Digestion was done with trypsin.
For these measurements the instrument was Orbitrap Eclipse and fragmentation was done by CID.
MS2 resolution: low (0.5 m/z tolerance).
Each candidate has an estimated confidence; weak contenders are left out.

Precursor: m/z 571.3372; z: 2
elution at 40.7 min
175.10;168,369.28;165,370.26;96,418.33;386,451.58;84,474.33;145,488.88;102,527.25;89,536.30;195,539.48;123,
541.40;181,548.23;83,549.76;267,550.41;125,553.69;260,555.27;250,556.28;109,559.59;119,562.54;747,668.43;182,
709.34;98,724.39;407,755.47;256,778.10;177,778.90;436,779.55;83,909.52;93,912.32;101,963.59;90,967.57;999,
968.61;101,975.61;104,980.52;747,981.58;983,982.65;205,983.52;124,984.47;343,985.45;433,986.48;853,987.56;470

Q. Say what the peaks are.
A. 175.10 [y1]; 474.33 [y4]; 724.39 [y6]; 418.33 [b1]; 555.27 [b2]; 668.43 [b3]; 755.47 [b4]; 967.57 [b6]; 527.25 [a2]; 369.28 [y3-H2O or b4-H2O++]; 562.54 [precursor-H2O++]; 556.28 [b2 13C]; 968.61 [b6 13C]

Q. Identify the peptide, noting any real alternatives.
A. (tmtpro)-LHISPDR, high

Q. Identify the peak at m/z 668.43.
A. m/z 668.43 represents b3, namely the first 3 residues (LHI), charge 1+.